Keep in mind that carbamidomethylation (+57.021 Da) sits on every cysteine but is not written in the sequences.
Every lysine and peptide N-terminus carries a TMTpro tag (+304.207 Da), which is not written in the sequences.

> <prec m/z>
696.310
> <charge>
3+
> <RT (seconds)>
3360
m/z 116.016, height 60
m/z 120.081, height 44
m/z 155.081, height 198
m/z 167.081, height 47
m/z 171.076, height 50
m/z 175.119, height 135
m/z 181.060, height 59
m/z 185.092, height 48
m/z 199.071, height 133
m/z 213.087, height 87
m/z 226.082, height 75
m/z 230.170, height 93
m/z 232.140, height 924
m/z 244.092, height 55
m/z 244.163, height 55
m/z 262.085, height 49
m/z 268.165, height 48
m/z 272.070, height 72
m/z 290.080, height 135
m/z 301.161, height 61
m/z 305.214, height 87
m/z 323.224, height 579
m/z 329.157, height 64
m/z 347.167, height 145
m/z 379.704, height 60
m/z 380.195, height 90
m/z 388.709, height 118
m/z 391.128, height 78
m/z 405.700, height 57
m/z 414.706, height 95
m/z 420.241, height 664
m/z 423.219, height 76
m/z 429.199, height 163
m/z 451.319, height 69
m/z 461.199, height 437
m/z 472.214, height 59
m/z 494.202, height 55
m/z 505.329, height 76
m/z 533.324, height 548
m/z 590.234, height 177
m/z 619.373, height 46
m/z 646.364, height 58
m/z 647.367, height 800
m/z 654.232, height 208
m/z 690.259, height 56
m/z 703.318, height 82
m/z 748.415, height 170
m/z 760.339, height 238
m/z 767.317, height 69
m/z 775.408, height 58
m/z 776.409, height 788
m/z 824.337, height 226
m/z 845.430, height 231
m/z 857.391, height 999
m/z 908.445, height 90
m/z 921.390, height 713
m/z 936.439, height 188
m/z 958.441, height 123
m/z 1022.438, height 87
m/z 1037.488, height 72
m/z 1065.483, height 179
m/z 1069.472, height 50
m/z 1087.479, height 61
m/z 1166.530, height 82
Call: DINECETPGICM[Oxidation]N[Deamidated]GR, probability 0.99
Calculated monoisotopic mass: 2085.9090 Da
Intensity explained: 80%
Backbone bonds with an ion: 14 of 14
Neutral mass: 2085.908 Da
Stretches of unproven order: none
Identified fragments: 857.391 is y(8)-CH4SO, 232.140 is y(2), 647.367 is b(3), 776.409 is b(4), 921.390 is y(8), 420.241 is b(1), 533.324 is b(2), 461.199 is y(8)^2+, 760.339 is y(7)-CH4SO, 824.337 is y(7), 654.232 is y(5), 155.081 is internal PG, 936.439 is b(5), 1065.483 is b(6), 590.234 is y(5)-CH4SO, 748.415 is a(4), 429.199 is y(8)-CH4SO^2+, 347.167 is y(3), 175.119 is y(1), 290.080 is internal EC, 958.441 is y(9)-CH4SO, 908.445 is a(5), 1022.438 is y(9), 305.214 is whole tag, 1166.530 is b(7), 703.318 is y(6)-CH4SO, 391.128 is internal CET, 505.329 is a(2), 226.082 is internal NE-H2O, 272.070 is internal EC-H2O, 1037.488 is a(6), 767.317 is y(6), 329.157 is y(3)-H2O, 1087.479 is y(10)-CH4SO, 690.259 is internal PGICM[Oxidation]N[Deamidated], 244.092 is internal NE, 494.202 is y(4), 262.085 is internal EC-CO, 268.165 is internal PGI, 619.373 is a(3)

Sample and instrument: The analysed material came from Homo sapiens. Proteins were proteolysed with trypsin. Instrument = Orbitrap Exploris 480; fragmentation = HCD.